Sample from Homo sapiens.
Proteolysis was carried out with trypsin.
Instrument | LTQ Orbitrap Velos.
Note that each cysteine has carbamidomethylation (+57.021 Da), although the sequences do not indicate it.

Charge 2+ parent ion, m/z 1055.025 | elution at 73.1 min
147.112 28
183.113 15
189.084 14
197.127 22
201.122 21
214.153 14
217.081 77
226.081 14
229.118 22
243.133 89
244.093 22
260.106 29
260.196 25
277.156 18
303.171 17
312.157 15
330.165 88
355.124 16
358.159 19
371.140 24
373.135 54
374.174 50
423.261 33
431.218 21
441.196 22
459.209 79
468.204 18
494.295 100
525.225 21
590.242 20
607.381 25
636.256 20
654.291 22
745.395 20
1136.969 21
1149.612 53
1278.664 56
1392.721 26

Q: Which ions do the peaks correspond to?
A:
- y1 +K, 147.112
- y2 +L, 260.196
- y3 +Y, 423.261
- y4 +A, 494.295
- y5 +L, 607.381
- y10, 1149.612
- y11 +E, 1278.664
- b2 +TD, 217.081
- b3 +L, 330.165
- b4 +E, 459.209
- b5 +M, 590.242
- b3-H2O, 312.157
- b4-H2O, 441.196
- a2, 189.084
- internal DL-CO, 201.122
- internal NE-H2O, 226.081
- internal DL, 229.118
- internal LE, 243.133
- internal NE, 244.093
- internal MQ, 260.106
- internal YL, 277.156
- internal NEE-H2O, 355.124
- internal DLE, 358.159
- internal NEE, 373.135
- internal LEM, 374.174

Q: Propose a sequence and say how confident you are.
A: TDLEMQIEGLNEELAYLK [very high, 99%]

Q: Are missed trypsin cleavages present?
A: None.

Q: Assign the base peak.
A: The ion at m/z 494.295 is y4, corresponding to the last 4 residues (AYLK), charge 1+.